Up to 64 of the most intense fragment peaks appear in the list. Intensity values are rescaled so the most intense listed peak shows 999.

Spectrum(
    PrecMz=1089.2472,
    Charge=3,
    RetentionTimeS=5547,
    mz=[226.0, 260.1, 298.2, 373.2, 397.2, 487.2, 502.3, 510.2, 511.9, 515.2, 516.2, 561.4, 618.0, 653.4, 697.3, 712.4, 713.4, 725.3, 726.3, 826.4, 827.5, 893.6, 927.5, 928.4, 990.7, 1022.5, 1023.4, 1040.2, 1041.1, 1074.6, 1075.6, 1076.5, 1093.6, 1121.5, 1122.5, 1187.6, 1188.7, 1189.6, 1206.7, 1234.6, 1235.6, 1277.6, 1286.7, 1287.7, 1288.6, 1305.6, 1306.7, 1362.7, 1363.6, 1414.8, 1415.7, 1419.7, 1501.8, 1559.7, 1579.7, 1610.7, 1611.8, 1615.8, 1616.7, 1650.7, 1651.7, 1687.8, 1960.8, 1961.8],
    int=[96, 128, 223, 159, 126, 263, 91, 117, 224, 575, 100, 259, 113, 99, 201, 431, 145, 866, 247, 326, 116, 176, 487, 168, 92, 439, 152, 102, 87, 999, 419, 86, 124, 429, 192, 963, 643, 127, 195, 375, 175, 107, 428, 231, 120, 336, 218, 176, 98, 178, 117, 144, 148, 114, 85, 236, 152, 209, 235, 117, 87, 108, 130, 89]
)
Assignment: no peptide assigned
Observed mass: 3264.720 Da

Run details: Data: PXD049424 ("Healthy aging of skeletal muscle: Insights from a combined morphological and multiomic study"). The sample was taken from Homo sapiens. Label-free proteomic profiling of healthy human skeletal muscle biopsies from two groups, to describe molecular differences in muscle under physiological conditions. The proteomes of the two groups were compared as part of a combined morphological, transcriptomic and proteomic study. Experimental condition: material: skeletal muscle biopsy; clinical group: healthy (no neuromuscular disorder); extract: whole tissue protein lysate, tryptic digest. Proteolysis: trypsin. The spectra come from Orbitrap Fusion Lumos, and fragmentation was by HCD. Low-resolution MS/MS; allow 0.5 m/z on fragment masses.